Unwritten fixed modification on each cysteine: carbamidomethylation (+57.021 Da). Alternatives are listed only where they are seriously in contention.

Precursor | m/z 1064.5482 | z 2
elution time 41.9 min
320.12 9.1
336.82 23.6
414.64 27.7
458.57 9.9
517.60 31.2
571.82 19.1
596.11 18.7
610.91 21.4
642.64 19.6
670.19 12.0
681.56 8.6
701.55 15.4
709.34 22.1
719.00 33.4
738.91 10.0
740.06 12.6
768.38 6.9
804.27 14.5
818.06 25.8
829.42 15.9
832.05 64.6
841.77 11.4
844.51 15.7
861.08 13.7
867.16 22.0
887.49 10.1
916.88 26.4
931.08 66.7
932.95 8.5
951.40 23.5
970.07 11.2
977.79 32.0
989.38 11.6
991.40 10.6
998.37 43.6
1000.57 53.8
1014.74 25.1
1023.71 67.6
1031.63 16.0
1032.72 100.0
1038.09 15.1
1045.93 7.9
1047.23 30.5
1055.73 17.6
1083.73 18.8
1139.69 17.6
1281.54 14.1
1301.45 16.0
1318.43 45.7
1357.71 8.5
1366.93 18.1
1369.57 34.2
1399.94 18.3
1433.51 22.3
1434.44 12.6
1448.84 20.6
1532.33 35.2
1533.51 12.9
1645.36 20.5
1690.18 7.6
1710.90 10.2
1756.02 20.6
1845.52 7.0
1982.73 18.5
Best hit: KPEQIVFM(+15.99)TIDEYETIR
Conf.: 99%
Also possible: none
Modifications: oxidation on M8; Molecular formula: C95H150N22O31S; Precursor error: +12.2 ppm; Intensity explained: 23%; Backbone bonds with an ion: 8 of 16; Protein's organism: Trichococcus patagoniensis; Observed mass: 2127.082 Da
Peak assignments:
320.12 9.1 (?)
336.82 23.6 (b3-H2O)
414.64 27.7 (?)
458.57 9.9 (?)
517.60 31.2 (?)
571.82 19.1 (?)
596.11 18.7 (b5)
610.91 21.4 (?)
642.64 19.6 (?)
670.19 12.0 (?)
681.56 8.6 (?)
701.55 15.4 (?)
709.34 22.1 (?)
719.00 33.4 (?)
738.91 10.0 (?)
740.06 12.6 (?)
768.38 6.9 (?)
804.27 14.5 (?)
818.06 25.8 (?)
829.42 15.9 (?)
832.05 64.6 (?)
841.77 11.4 (?)
844.51 15.7 (?)
861.08 13.7 (?)
867.16 22.0 (?)
887.49 10.1 (y14^2+)
916.88 26.4 (?)
931.08 66.7 (?)
932.95 8.5 (?)
951.40 23.5 (?)
970.07 11.2 (?)
977.79 32.0 (b16^2+)
989.38 11.6 (b8)
991.40 10.6 (y16-H2O^2+)
998.37 43.6 (?)
1000.57 53.8 (y16^2+)
1014.74 25.1 (?)
1023.71 67.6 (?)
1031.63 16.0 (?)
1032.72 100.0 (?)
1038.09 15.1 (y8)
1045.93 7.9 (?)
1047.23 30.5 (?)
1055.73 17.6 (?)
1083.73 18.8 (?)
1139.69 17.6 (?)
1281.54 14.1 (?)
1301.45 16.0 (b11-NH3)
1318.43 45.7 (b11)
1357.71 8.5 (?)
1366.93 18.1 (?)
1369.57 34.2 (?)
1399.94 18.3 (?)
1433.51 22.3 (y11)
1434.44 12.6 (y11 M+1)
1448.84 20.6 (?)
1532.33 35.2 (y12)
1533.51 12.9 (y12 M+1)
1645.36 20.5 (?)
1690.18 7.6 (?)
1710.90 10.2 (?)
1756.02 20.6 (?)
1845.52 7.0 (?)
1982.73 18.5 (y16-NH3)

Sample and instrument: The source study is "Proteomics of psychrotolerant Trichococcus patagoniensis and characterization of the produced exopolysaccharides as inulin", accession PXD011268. This sample is of Trichococcus patagoniensis origin. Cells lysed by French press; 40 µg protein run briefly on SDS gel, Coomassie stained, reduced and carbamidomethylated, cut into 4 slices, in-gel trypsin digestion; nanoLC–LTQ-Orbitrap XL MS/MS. Sample conditions: strain: DSM 18806T; material: cells; treatment: growth at 0 °C; extract: French press lysate, in-gel tryptic digest; fraction: gel slice d. Proteins were cut into peptides with trypsin. Which fragmentation method? CID. Fragment m/z values are accurate only to about 0.5.